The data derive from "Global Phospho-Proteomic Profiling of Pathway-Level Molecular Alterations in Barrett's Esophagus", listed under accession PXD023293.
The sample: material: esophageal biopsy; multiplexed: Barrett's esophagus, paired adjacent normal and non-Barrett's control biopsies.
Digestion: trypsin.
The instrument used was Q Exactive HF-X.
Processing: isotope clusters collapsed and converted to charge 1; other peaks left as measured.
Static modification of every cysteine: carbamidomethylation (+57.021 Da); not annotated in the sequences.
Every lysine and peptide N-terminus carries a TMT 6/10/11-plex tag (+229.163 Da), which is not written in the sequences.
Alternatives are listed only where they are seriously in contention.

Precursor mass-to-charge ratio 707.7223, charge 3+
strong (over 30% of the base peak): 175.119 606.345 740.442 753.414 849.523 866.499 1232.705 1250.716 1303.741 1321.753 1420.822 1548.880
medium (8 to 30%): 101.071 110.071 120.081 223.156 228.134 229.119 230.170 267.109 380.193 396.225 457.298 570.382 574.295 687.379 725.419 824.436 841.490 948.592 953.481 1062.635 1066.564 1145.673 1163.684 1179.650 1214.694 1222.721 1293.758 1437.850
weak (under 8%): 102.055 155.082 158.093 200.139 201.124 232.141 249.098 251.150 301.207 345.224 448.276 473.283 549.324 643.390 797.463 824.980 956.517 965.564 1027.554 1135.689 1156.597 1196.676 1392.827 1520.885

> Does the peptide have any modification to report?
Nope.

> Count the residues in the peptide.
Residues: 18.

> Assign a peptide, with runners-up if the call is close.
AFTGFIVEADTPGIQIGR
Probability: 99%

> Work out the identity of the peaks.
m/z 175.119: y1 +R
m/z 232.141: y2 +G
m/z 345.224: y3 +I
m/z 473.283: y4 +Q
m/z 643.390: y6 +GI
m/z 740.442: y7 +P
m/z 841.490: y8 +T
m/z 956.517: y9 +D
m/z 1027.554: y10 +A
m/z 1156.597: y11 +E
m/z 301.207: b1 +A
m/z 448.276: b2 +F
m/z 549.324: b3 +T
m/z 606.345: b4 +G
m/z 753.414: b5 +F
m/z 866.499: b6 +I
m/z 965.564: b7 +V
m/z 158.093: y1-NH3
m/z 725.419: a5
m/z 396.225: internal PGIQ
m/z 101.071: Q immonium
m/z 102.055: E immonium
m/z 120.081: F immonium
m/z 230.170: intact tag

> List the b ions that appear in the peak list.
b1, b2, b3, b4, b5, b6 and b7.

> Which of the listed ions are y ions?
y1, y2, y3, y4, y6, y7, y8, y9, y10 and y11.

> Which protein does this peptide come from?
Medium-chain specific acyl-CoA dehydrogenase, mitochondrial (ACADM, P11310), residues 218 to 235.